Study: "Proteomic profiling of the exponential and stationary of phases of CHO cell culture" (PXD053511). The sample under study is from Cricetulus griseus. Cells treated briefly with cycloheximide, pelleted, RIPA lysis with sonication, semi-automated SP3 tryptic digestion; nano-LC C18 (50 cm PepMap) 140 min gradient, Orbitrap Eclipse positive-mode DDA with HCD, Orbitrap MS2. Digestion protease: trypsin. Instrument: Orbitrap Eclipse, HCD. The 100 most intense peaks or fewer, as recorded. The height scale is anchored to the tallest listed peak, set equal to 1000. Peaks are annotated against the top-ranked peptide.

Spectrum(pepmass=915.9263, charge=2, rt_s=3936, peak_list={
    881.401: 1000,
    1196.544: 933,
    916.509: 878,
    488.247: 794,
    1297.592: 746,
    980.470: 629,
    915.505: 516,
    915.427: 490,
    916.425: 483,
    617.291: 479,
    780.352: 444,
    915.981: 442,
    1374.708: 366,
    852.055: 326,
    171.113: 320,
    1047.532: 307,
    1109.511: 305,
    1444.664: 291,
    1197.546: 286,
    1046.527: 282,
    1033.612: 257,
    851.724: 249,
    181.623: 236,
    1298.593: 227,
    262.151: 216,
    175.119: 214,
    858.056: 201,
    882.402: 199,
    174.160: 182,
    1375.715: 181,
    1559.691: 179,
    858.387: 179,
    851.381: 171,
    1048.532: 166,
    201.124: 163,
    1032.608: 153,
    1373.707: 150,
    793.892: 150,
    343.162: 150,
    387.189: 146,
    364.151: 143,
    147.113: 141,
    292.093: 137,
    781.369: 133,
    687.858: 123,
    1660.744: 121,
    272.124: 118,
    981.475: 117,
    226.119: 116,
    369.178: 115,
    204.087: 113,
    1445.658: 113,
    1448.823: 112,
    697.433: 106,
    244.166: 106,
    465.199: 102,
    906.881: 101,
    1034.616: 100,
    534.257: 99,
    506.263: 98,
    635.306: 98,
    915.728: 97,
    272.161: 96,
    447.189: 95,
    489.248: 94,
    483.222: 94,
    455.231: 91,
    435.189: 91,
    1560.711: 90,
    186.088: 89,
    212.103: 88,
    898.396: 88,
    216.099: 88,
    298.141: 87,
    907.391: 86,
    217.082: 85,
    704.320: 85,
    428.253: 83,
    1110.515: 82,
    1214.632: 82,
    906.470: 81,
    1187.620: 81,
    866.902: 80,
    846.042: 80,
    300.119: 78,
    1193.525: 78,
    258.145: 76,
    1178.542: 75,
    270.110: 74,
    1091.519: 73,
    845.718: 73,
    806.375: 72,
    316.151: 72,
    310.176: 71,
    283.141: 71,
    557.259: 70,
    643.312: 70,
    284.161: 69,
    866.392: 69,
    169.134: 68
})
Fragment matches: 175.119 y1 +R | 262.151 y2 +S | 488.247 y4 +PE | 617.291 y5 +E | 780.352 y6 +Y | 881.401 y7 +T | 980.470 y8 +V | 1109.511 y9 +E | 1196.544 y10 +S | 1297.592 y11 +T | 1444.664 y12 +F | 1559.691 y13 +D | 1660.744 y14 +T | 171.113 b2 +AV | 272.161 b3 +T | 387.189 b4 +D | 534.257 b5 +F | 635.306 b6 +T | 851.381 b8 +SE | 1178.542 y10-H2O | 369.178 b4-H2O | 704.320 b7-H2O | 244.166 a3 | 506.263 a5 | 201.124 int. VT | 217.082 int. TD | 298.141 int. VTD-H2O | 316.151 int. VTD | 364.151 int. TDF | 465.199 int. TDFT | 489.248 y4 13C | 882.402 y7 13C | 981.475 y8 13C | 1110.515 y9 13C | 1197.546 y10 13C | 1298.593 y11 13C | 1445.658 y12 13C
Assignment: AVTDFTSEVTYEPESR (prob. 99%)
Mods: none; Formula: C79H119N19O31; Calculated monoisotopic mass: 1829.8319 Da; Precursor error: +3.3 ppm; Share of listed intensity explained: 48%; Measured neutral mass: 1829.838 Da